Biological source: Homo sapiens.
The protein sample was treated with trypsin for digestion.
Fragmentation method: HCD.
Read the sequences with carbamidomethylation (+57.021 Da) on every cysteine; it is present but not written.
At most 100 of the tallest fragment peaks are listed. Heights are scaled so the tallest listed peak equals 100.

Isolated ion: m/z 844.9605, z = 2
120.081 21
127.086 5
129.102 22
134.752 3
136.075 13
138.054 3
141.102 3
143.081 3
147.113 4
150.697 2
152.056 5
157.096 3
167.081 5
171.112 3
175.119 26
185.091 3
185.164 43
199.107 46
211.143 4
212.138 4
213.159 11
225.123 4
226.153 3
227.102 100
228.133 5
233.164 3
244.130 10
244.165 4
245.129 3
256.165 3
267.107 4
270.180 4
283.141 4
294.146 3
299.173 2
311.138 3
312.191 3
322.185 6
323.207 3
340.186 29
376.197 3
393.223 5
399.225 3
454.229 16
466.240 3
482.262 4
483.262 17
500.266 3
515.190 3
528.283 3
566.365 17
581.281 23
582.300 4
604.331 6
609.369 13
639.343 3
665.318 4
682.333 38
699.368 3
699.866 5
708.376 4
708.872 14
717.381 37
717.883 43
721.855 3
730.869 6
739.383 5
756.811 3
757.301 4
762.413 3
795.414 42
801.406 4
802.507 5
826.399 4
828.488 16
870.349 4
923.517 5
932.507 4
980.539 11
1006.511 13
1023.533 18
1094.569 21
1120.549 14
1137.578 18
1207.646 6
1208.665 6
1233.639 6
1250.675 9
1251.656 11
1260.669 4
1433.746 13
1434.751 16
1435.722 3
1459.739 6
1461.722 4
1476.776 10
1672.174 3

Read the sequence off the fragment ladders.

For the precursor at m/z 844.9605 in charge state 2+, the neutral mass is 1687.906 Da.

y fragments, read from the C-terminus, starting with one water and one proton (19.018):
y1 175.119: +156.101 = R
y2 322.185: +147.066 = F
y3 393.223: +71.038 = A
y5 581.281: +188.058 = a gap that may be G + M (this step gives no order)
y6 682.333: +101.052 = T
y7 795.414: +113.081 = L/I
y8 923.517: +128.103 = K
y9 980.539: +57.022 = G
y10 1094.569: +114.030 = N
y11 1207.646: +113.077 = L/I
y13 1433.746: +226.100 = a gap that may be E + P (this step gives no order)
Subtract the last y ion from the whole peptide (MH+): 255.17 = a gap that may be R + V (this step gives no order)

b ladder as read from the N-terminus, with a proton (1.007) as the base:
b ion 143.081: +142.074 = perhaps A + A
b ion 256.165: +113.084 = L/I
b ion 482.262: +226.097 = a gap that may be E + P (this step gives no order)

Combined: [gap 142.074]L[gap 226.097]LNGKLT[gap 188.058]AFR. These steps give only the mass of each gap. L = Leu or Ile.

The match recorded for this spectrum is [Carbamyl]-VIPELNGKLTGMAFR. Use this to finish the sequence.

142.074 Da is [Carbamyl]-V, whose residues add up to 142.074.
226.097 Da is PE, whose residues add up to 226.095.
188.058 Da is GM, whose residues add up to 188.062.
Its calculated mass is 1687.908 Da, and the precursor gives 1687.906.

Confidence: 99%
Interpreted peaks: {"y13++ isotope": 717.883, "y7": 795.414, "y6": 682.333, "y13++": 717.381, "internal-IPE": 340.186, "y1": 175.119, "y5": 581.281, "imm F": 120.081, "y10": 1094.569, "internal-PELN": 454.229, "y13 isotope": 1434.751, "y13-NH3++": 708.872, "y13": 1433.746, "y9": 980.539, "y11": 1207.646, "y2": 322.185, "y11++": 604.331, "y3": 393.223, "y8": 923.517, "b4": 482.262, "y13-H2O++": 708.376, "y6-NH3": 665.318, "b1": 143.081, "internal-PELNGK": 639.343, "y3-NH3": 376.197, "b2": 256.165}